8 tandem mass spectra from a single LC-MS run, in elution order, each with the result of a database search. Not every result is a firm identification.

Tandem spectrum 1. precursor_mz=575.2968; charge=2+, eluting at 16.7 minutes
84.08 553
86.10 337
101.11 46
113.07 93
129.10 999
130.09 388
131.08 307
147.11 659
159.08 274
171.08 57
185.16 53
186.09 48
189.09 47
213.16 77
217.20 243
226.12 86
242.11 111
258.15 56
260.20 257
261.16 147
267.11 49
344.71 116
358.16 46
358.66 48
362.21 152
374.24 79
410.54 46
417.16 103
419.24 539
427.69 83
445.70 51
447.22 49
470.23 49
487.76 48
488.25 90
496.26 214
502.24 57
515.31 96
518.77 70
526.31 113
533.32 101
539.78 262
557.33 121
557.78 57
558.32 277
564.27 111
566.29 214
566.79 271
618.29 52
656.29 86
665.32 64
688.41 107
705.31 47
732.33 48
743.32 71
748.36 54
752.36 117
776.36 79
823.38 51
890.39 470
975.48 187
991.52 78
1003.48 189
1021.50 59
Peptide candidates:
1) ASTSDRSANLK 99%
Mods: none
Intensity explained: 66%
Neutral mass: 1148.579 Da
Ion assignments: immonium K-NH3 at 84.08 | immonium L/I at 86.10 | immonium K at 101.11 | y1-H2O+ at 129.10 | y1-NH3+ at 130.09 | a2+ at 131.08 | y1+ at 147.11 | b2+ at 159.08 | int ST-H2O at 171.08 | int AN at 186.09 | int ST at 189.09 | b3-H2O+ at 242.11 | y5-NH3++ at 258.15 | y2+ at 260.20 | y6++ at 344.71 | y3+ at 374.24 | b9++ at 445.70 | y9-NH3++ at 487.76 | y9++ at 496.26 | b10++ at 502.24 | y10++ at 539.78 | precursor-H2O++ at 566.29 | precursor-NH3++ at 566.79 | b6+ at 618.29 | y6+ at 688.41 | b7+ at 705.31 | a8+ at 748.36 | b8+ at 776.36 | b9+ at 890.39 | a10+ at 975.48 | y9+ at 991.52 | b10+ at 1003.48

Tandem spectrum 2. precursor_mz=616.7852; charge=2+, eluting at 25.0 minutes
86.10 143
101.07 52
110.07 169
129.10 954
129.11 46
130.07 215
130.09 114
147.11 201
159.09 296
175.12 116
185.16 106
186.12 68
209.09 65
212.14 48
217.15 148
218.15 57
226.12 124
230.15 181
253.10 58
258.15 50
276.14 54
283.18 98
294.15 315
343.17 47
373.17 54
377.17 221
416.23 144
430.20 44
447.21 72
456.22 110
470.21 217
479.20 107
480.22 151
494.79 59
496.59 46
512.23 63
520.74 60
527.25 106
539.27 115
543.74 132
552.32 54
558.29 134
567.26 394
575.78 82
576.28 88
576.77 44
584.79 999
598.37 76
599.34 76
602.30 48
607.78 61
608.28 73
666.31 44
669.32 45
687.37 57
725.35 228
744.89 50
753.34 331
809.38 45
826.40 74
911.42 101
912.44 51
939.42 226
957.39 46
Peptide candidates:
1) RGESHWWM(+15.99)K 99%
Mods: oxidation on M8
Intensity explained: 67%
Neutral mass: 1231.556 Da
Ion assignments: immonium H at 110.07 | y1-H2O+ at 129.10 | a1+ at 129.11 | y1-NH3+ at 130.09 | y1+ at 147.11 | immonium W at 159.09 | y2-CH4SO+ at 230.15 | y2-H2O+ at 276.14 | y2+ at 294.15 | b3+ at 343.17 | b6++ at 377.17 | y3-CH4SO+ at 416.23 | b4+ at 430.20 | b7++ at 470.21 | y3+ at 480.22 | a5+ at 539.27 | b8++ at 543.74 | b5+ at 567.26 | precursor-CH4SO++ at 584.79 | precursor-H2O++ at 607.78 | precursor-NH3++ at 608.28 | y4+ at 666.31 | a6+ at 725.35 | b6+ at 753.34 | y6-CH4SO+ at 826.40 | a7+ at 911.42 | b7+ at 939.42

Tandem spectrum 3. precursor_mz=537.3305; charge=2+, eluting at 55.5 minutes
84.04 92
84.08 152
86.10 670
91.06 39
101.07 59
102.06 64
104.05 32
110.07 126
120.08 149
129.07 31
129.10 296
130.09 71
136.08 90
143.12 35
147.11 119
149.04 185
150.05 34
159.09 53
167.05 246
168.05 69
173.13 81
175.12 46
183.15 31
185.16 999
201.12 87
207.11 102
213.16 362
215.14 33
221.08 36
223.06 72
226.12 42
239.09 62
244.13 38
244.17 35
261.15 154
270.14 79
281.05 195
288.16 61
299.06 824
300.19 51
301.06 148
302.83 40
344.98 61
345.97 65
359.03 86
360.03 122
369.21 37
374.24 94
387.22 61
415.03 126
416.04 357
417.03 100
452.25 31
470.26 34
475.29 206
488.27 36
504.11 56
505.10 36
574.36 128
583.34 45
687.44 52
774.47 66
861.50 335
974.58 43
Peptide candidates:
1) VLSSLVTLNK 99%
Mods: none
Intensity explained: 51%
Neutral mass: 1072.646 Da
Ion assignments: immonium K-NH3 at 84.08 | immonium L/I at 86.10 | y1-H2O+ at 129.10 | y1-NH3+ at 130.09 | y1+ at 147.11 | int LS-CO at 173.13 | a2+ at 185.16 | int LS at 201.12 | b2+ at 213.16 | int TL at 215.14 | y2-NH3+ at 244.13 | y2+ at 261.15 | int LSS-H2O at 270.14 | int LSS at 288.16 | b3+ at 300.19 | b4-H2O+ at 369.21 | y3+ at 374.24 | b4+ at 387.22 | y4+ at 475.29 | y5+ at 574.36 | y6+ at 687.44 | y7+ at 774.47 | y8+ at 861.50 | y9+ at 974.58

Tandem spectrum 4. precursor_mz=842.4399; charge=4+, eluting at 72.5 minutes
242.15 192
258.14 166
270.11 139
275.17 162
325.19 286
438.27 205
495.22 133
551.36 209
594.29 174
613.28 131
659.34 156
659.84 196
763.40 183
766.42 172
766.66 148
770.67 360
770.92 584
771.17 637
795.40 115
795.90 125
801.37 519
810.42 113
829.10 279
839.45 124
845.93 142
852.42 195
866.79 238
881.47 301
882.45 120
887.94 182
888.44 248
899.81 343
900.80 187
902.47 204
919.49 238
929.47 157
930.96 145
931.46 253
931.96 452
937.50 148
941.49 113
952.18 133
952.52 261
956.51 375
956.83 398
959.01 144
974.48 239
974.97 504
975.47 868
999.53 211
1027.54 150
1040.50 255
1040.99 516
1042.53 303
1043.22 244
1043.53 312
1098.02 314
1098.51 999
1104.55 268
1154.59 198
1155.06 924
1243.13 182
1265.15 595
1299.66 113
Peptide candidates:
1) ESAPQVLLPEEEKIIVEETKSNGQTVIEEK 60%
2) another sequence or form 40%
Neutral mass: 3365.730 Da
Ion assignments: y2-H2O+ at 258.14 | b3-H2O+ at 270.11 | b5-H2O+ at 495.22 | b6-H2O+ at 594.29 | y27++++ at 770.67 | y27++++ isotope at 770.92 | y27++++ 2nd isotope at 771.17 | y15++ at 845.93 | y23+++ at 881.47 | y16++ at 902.47 | y25+++ at 952.18 | y25+++ isotope at 952.52 | y17++ at 959.01 | y9-H2O+ at 999.53 | y10+ at 1104.55 | y22++ at 1265.15

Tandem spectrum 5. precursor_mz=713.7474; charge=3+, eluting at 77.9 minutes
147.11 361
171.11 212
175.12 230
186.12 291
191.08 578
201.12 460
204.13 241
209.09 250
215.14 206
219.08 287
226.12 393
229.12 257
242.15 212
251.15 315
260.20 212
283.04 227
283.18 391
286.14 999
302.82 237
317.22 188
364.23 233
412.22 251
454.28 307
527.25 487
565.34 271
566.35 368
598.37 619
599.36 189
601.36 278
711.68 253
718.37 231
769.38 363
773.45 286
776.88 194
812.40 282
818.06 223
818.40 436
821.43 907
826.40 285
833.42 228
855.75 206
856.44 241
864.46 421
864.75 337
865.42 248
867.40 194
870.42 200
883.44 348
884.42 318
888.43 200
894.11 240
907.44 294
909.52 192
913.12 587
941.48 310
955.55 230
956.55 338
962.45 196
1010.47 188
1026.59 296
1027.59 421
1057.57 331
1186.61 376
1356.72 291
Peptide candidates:
1) KGLIGPLTELDTKDVDALLK 60%
2) another sequence or form 40%
Neutral mass: 2138.220 Da
Ion assignments: y1+ at 147.11 | b2+ at 186.12 | y2+ at 260.20 | y7+ at 773.45

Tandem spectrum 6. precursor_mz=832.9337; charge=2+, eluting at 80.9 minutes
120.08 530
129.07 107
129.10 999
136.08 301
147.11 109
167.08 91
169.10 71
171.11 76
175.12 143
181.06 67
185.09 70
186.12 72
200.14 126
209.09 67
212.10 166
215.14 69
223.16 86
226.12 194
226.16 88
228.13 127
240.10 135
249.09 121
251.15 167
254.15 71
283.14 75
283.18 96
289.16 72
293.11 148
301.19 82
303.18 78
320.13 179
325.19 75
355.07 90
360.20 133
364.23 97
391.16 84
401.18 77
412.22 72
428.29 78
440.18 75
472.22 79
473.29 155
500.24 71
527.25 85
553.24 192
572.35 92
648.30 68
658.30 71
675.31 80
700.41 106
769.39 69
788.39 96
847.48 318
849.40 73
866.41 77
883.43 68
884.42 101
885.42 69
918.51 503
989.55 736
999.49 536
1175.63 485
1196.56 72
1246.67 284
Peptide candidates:
1) VATM(+15.99)AWAAFQVLANR 99%
Mods: oxidation on M4
Intensity explained: 41%
Neutral mass: 1663.853 Da
Ion assignments: immonium F at 120.08 | b2+ at 171.11 | y1+ at 175.12 | b3-H2O+ at 254.15 | y2+ at 289.16 | int ATM(+15.99) at 320.13 | y3+ at 360.20 | b4-H2O+ at 401.18 | b5-H2O+ at 472.22 | y4+ at 473.29 | y5+ at 572.35 | b6-H2O+ at 658.30 | y6+ at 700.41 | y7+ at 847.48 | y8+ at 918.51 | y9+ at 989.55 | y10+ at 1175.63 | y11+ at 1246.67

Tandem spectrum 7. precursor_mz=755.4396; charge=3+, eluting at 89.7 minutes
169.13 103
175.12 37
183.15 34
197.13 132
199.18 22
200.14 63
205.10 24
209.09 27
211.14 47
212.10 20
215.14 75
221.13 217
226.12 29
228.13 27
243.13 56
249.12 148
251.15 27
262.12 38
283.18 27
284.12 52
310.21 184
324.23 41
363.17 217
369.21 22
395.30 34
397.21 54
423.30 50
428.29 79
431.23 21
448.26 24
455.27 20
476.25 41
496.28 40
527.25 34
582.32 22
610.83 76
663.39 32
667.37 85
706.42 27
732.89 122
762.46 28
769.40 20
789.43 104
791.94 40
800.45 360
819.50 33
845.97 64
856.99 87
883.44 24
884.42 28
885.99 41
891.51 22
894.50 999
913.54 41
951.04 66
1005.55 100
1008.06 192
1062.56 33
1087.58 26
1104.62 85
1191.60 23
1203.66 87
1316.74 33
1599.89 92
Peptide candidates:
1) LEPVLLPGEIVVNEVNFVRK 99%
Mods: none
Intensity explained: 29%
Neutral mass: 2263.297 Da
Ion assignments: a2+ at 215.14 | b2+ at 243.13 | int PGE at 284.12 | int PVL at 310.21 | int LLP at 324.23 | int LPGE at 397.21 | int PVLL at 423.30 | int PGEIV at 496.28 | y5+ at 663.39 | y14-NH3++ at 791.94 | y14++ at 800.45 | b8+ at 819.50 | y15++ at 856.99 | y7+ at 891.51 | y16++ at 913.54 | y8+ at 1005.55 | y9-NH3+ at 1087.58 | y9+ at 1104.62 | y14+ at 1599.89

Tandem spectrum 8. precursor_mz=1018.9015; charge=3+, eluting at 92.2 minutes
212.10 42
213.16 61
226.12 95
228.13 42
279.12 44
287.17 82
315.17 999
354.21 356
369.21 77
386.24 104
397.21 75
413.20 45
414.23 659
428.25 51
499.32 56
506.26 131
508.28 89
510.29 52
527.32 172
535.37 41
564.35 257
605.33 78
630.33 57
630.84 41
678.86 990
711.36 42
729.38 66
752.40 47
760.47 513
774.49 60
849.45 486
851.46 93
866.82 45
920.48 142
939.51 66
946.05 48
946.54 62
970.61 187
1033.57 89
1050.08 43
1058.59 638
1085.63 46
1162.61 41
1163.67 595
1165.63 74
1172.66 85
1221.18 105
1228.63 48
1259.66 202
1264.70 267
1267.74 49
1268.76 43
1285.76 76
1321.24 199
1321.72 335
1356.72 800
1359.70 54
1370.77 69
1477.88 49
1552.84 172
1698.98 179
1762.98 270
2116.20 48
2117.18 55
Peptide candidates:
1) SNLVISDPIPGAKPLPVPPELAPFVGSQSK 99%
Mods: none
Intensity explained: 82%
Neutral mass: 3053.683 Da
Ion assignments: int LV at 213.16 | int PGA at 226.12 | int NL at 228.13 | a3+ at 287.17 | b3+ at 315.17 | int PGAK at 354.21 | a4+ at 386.24 | b4-NH3+ at 397.21 | int ISDP at 413.20 | b4+ at 414.23 | a5+ at 499.32 | y5+ at 506.26 | y10-H2O++ at 508.28 | b5-NH3+ at 510.29 | b5+ at 527.32 | int PIPGAK at 564.35 | y6+ at 605.33 | y12++ at 630.33 | y13++ at 678.86 | b7-H2O+ at 711.36 | b7+ at 729.38 | y7+ at 752.40 | y8+ at 849.45 | y9+ at 920.48 | b9+ at 939.51 | y18++ at 946.05 | y18++ isotope at 946.54 | y10+ at 1033.57 | y21-NH3++ at 1050.08 | y21++ at 1058.59 | y11+ at 1162.61 | y23++ at 1163.67 | y24++ at 1221.18 | y12+ at 1259.66 | y25++ at 1264.70 | y26++ at 1321.24 | y13+ at 1356.72 | y27++ at 1370.77 | y15+ at 1552.84 | b17+ at 1698.98 | y17+ at 1762.98 | y21+ at 2116.20 | b21-H2O+ at 2117.18

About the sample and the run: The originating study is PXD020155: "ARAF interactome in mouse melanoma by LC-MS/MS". Species sampled: Mus musculus. The study asks which proteins bind ARAF in NRAS-mutated mouse melanoma cells. Endogenous ARAF was immunoprecipitated from ARAF-only cells (BRAF and CRAF double knockout, 5 replicates) and from control cells with shRNA knockdown of ARAF (4 replicates). The immune complexes were compared by label-free quantitative LC-MS/MS. NP40 lysis; anti-ARAF immunoprecipitation with protein-A magnetic beads; on-bead trypsin/LysC digestion; C18 StageTip desalting; nanoLC on a 50 cm C18 column; Q Exactive HF-X, data-dependent top-20 HCD, label-free. Sample conditions: strain: NRAS-mutated mouse melanoma cells; material: cultured melanoma cells; medium: HAM F-12 with 10% fetal bovine serum; extract: anti-ARAF immunoprecipitation, on-bead tryptic digest. Proteolysis was carried out with trypsin. Precursors were fragmented using HCD; instrument: Q Exactive HF-X.